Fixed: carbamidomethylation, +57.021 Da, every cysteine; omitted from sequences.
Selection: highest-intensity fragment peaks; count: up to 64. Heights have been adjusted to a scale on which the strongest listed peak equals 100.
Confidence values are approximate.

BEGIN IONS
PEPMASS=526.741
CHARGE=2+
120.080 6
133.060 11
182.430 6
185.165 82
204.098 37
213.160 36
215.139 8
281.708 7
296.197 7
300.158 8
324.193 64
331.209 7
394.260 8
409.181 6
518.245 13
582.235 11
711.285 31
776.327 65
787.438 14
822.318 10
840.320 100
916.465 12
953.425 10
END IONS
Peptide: VLEEMEM[Oxidation]R, probability 0.50; or VLEEM[Oxidation]EMR, probability 0.50
Same sequence; the site is what is uncertain.
Protein: Protein lin-7 homolog (LOC118267013, A0A2H1WWF0); Neutral mass: 1051.467 Da
Peak labels for the first candidate:
582.24  y4
711.29  y5
840.32  y6
953.43  y7
213.16  b2
776.33  y6-CH4SO
822.32  y6-H2O
324.19  b3-H2O
185.17  a2

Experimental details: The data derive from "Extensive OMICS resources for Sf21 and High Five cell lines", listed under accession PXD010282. Species listed for the study: Spodoptera frugiperda and Trichoplusia ni. The sample: strain: High Five; material: cells; extract: tryptic peptides, high pH reversed-phase prefractionated; method: MaxQuant Andromeda peak list, HCD FTMS. For digestion, trypsin was used. Multiply charged fragments may be listed at their singly charged m/z, since the data were charge-deconvoluted.